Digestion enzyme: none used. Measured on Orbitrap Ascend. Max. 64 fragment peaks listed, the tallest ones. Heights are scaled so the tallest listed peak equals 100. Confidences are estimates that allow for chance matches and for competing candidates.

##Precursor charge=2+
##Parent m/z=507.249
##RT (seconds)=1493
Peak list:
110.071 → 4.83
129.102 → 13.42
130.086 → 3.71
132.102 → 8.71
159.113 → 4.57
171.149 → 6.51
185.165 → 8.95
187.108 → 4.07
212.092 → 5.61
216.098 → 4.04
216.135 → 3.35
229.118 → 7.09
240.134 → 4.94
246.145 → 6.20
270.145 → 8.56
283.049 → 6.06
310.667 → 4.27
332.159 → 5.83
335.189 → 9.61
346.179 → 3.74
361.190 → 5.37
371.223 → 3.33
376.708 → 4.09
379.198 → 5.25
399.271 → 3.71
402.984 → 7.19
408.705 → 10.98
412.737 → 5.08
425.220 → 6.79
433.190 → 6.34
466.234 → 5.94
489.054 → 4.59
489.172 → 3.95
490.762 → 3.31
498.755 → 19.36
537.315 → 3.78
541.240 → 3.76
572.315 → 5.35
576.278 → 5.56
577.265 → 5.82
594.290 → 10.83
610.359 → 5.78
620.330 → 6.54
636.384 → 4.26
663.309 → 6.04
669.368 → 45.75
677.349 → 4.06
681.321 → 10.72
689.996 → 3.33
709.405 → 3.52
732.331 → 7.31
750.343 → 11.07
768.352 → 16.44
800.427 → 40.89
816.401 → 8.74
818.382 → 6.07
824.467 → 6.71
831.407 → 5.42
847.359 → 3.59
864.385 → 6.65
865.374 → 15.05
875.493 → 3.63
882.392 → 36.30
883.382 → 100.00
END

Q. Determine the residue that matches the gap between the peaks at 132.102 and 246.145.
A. Observed difference: 114.043. Matching residue: asparagine (N). Residue mass: 114.043.

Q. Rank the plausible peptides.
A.
#1 KSYSQSSNL - high, 99%

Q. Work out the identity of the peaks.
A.
132.102	y1
216.135	b2
229.118	y2-17
246.145	y2
332.159	b6-18^2
361.190	b3-18
379.198	b3
433.190	b8-17^2
466.234	b4
576.278	b5-18
577.265	b5-17
594.290	b5
663.309	b6-18
681.321	b6
750.343	b7-18
768.352	b7
864.385	b8-18
865.374	b8-17
882.392	b8